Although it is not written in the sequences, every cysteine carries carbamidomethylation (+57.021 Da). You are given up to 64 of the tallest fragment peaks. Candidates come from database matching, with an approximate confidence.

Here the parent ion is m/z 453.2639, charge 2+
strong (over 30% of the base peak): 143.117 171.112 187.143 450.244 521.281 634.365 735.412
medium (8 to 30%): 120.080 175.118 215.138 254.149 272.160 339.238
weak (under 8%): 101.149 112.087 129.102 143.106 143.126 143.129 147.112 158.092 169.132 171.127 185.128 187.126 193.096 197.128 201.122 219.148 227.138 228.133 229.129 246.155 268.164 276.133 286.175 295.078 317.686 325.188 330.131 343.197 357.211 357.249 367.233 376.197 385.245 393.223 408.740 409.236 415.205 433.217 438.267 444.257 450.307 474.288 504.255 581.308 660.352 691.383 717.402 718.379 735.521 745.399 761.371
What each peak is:
mz,ion
175.118,y1 +R
246.155,y2 +A
393.223,y3 +F
450.244,y4 +G
521.281,y5 +A
634.365,y6 +L
317.686,y6(2+)
735.412,y7 +T
171.112,b2 +AV
272.160,b3 +T
385.245,b4 +L
158.092,y1-NH3
229.129,y2-NH3
376.197,y3-NH3
433.217,y4-NH3
504.255,y5-NH3
717.402,y7-H2O
718.379,y7-NH3
408.740,y8-H2O(2+)
254.149,b3-H2O
367.233,b4-H2O
438.267,b5-H2O
143.117,a2
357.249,a4
444.257,precursor-H2O(2+)
185.128,internal LA
187.143,internal TL-CO
197.128,internal TL-H2O
201.122,internal VT
215.138,internal TL
268.164,internal TLA-H2O
276.133,internal AGF
286.175,internal TLA
343.197,internal TLAG
112.087,immonium R-NH3
120.080,immonium F
What it could be:
  AVTLAGFAR, probability 99%
Elemental formula: C41H68N12O11; Error: +0.2 ppm; Bonds covered: 7 of 8; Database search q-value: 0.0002; Neutral mass: 904.513 Da; Order not fixed by the main ion series: A1-V2

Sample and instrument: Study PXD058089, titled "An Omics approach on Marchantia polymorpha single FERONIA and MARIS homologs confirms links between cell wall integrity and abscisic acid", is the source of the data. The sample comes from Marchantia polymorpha. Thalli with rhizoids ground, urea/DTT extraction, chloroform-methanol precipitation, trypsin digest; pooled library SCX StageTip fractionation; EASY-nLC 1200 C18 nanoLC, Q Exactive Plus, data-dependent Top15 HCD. Sample conditions: run type: fraction series; material: thallus with rhizoids; pooled conditions: Tak-1, Tak-2, Mpfer-1, Mpmri-1; extract: strong cation exchange fractionation; fraction: SCX fraction 6. Enzyme: trypsin. Instrument and fragmentation method: Q Exactive Plus, HCD.